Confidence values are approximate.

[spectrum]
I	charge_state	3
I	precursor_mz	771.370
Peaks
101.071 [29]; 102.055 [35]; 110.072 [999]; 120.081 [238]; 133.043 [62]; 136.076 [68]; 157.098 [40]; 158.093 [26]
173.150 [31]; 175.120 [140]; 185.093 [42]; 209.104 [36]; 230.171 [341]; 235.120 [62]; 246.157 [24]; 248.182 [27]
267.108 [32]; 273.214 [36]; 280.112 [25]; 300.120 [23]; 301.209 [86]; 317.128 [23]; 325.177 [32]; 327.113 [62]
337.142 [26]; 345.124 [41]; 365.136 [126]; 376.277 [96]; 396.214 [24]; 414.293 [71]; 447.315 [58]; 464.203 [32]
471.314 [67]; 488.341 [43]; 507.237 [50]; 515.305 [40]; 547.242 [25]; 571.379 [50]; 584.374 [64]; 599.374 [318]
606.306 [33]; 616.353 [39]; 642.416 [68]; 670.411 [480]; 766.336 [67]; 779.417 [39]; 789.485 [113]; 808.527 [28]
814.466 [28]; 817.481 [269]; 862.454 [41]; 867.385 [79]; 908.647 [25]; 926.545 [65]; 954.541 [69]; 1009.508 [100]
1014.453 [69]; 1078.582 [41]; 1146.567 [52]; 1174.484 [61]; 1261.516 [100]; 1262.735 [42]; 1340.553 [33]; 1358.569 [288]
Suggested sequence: [TMT6plex]-ALGQAFHPSC[Carbamidomethyl]FTC[Carbamidomethyl]VTC[Carbamidomethyl]AR [99%]
Modified residues: a TMT 6/10/11-plex tag on the N-terminus, carbamidomethylation on C10, carbamidomethylation on C13 and carbamidomethylation on C16
Calculated mass: 2311.0863 Da
Intensity explained: 78%
Bonds covered: 16 of 17
Protein match: Filamin-binding LIM protein 1 (FBLIM1, Q8WUP2)
Protein positions: 257-274
Measured neutral mass: 2311.088 Da
Order not shown by the fragments: T15-C16
Labelled peaks: 110.072: imm(H) | 670.411: b5+ | 230.171: whole tag | 599.374: b4+ | 1358.569: y11+ | 817.481: b6+ | 120.081: imm(F) | 175.120: y1+ | 789.485: a6+ | 1261.516: y10+ | 301.209: b1+ | 867.385: y7+ | 414.293: b2+ | 1014.453: y8+ | 954.541: b7+ | 642.416: a5+ | 766.336: y6+ | 471.314: b3+ | 926.545: a7+ | 235.120: int(HP) | 327.113: int(PSC[Carbamidomethyl]-H2O) | 133.043: imm(C(cam)) | 1174.484: y9+ | 571.379: a4+ | 507.237: y4+ | 185.093: int(PS) | 345.124: int(PSC[Carbamidomethyl]) | 157.098: int(PS-CO) | 273.214: a1+ | 1340.553: y11-H2O+ | 606.306: y5+ | 101.071: imm(Q) | 158.093: y1-NH3+ | 246.157: y2+

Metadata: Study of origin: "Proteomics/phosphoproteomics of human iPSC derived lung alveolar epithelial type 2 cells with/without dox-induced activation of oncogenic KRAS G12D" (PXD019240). Organism(s): Homo sapiens. Sample conditions: strain: iPSC line with NKX2-1 GFP and SFTPC tdTomato reporters; material: iPSC-derived alveolar epithelial type 2 cells; genotype: doxycycline-inducible KRAS G12D in AAVS1; extract: whole proteome; tmt mix: doxycycline vs vehicle. Protease used: trypsin. Which instrument? Q Exactive HF-X. Note that fragments of known charge are reported as if singly charged.